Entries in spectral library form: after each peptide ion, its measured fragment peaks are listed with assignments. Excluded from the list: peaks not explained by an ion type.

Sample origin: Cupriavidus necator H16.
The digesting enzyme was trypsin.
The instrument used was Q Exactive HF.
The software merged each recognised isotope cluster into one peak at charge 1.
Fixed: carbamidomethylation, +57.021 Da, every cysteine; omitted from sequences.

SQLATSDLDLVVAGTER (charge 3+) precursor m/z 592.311
101.072 | 52 Imm-Q
102.055 | 44 Imm-E
112.087 | 31 Imm-R-17
143.118 | 84 VA-28 internal
145.098 | 34 AT-28 internal
158.093 | 48 y1-17
171.113 | 86 VA internal
171.149 | 123 VV-28 internal
173.091 | 33 AT internal
175.119 | 372 y1
185.129 | 45 LA internal
185.165 | 86 LV-28 internal
188.102 | 29 a2
199.071 | 73 b2-17
199.144 | 58 VV internal
201.124 | 81 DL-28 internal
213.159 | 52 LV internal
216.098 | 757 b2
229.118 | 99 DL internal
230.115 | 33 AGT internal
242.148 | 37 QL internal
287.135 | 57 y2-17
329.181 | 247 b3
344.147 | 42 DLD internal
400.220 | 127 b4
405.209 | 49 y3
431.178 | 56 SDLD internal
444.222 | 41 y4-18
445.201 | 48 y4-17
462.232 | 679 y4
483.255 | 49 b5-18
501.264 | 54 b5
516.238 | 60 y5-17
533.268 | 781 y5
614.325 | 38 y6-18
632.337 | 1000 y6
703.325 | 68 b7
731.404 | 277 y7
844.489 | 80 y8
931.430 | 136 b9
959.515 | 71 y9
1026.508 | 33 b10-18
Reliability: 99%

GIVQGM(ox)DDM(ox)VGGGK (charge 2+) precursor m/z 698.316
101.072 | 167 Imm-Q
129.102 | 161 y1-18
143.118 | 1000 a2
147.113 | 69 y1
171.113 | 685 b2
186.088 | 71 QG internal
204.135 | 88 y2
228.135 | 387 VQ internal
261.155 | 187 y3
270.182 | 170 b3
318.178 | 433 y4
417.245 | 95 y5
832.358 | 59 b8
934.389 | 370 y10-64
998.391 | 282 y10
Reliability: 99%

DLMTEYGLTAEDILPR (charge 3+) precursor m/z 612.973
102.055 | 173 Imm-E
104.053 | 164 Imm-M
136.076 | 152 Imm-Y
145.097 | 151 TA-28 internal
173.092 | 149 TA internal
175.119 | 185 y1
201.089 | 98 AE internal
201.124 | 1000 a2
229.118 | 324 b2
231.099 | 115 TE internal
255.146 | 159 y2-17
272.171 | 331 y2
385.257 | 192 y3
498.340 | 279 y4
742.408 | 227 y6
813.446 | 153 y7
914.494 | 152 y8
Reliability: 99%

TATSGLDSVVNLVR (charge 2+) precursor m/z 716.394
143.119 | 82 GL-28 internal
145.061 | 31 SG internal
145.097 | 1000 a2
155.081 | 56 b2-18
158.092 | 31 y1-17
161.092 | 151 TS-28 internal
171.077 | 248 TS-18 internal
171.114 | 28 GL internal
173.092 | 972 b2
175.120 | 325 y1
189.087 | 140 TS internal
214.119 | 43 VN internal
228.098 | 216 TSG-18 internal
228.135 | 96 NL internal
229.120 | 55 LD internal
246.109 | 142 TSG internal
256.129 | 144 b3-18
258.145 | 53 SGL internal
274.138 | 127 b3
274.188 | 114 y2
286.138 | 49 GLD internal
317.146 | 30 ATSG internal
343.162 | 70 b4-18
359.194 | 52 TSGL internal
373.171 | 63 SGLD internal
387.272 | 54 y3
400.185 | 87 b5-18
501.315 | 138 y4
600.384 | 375 y5
699.451 | 142 y6
786.485 | 488 y7
883.509 | 40 y8-18
884.490 | 31 y8-17
901.510 | 764 y8
1014.591 | 260 y9
1071.620 | 543 y10
1158.651 | 465 y11
1259.698 | 240 y12
Reliability: 99%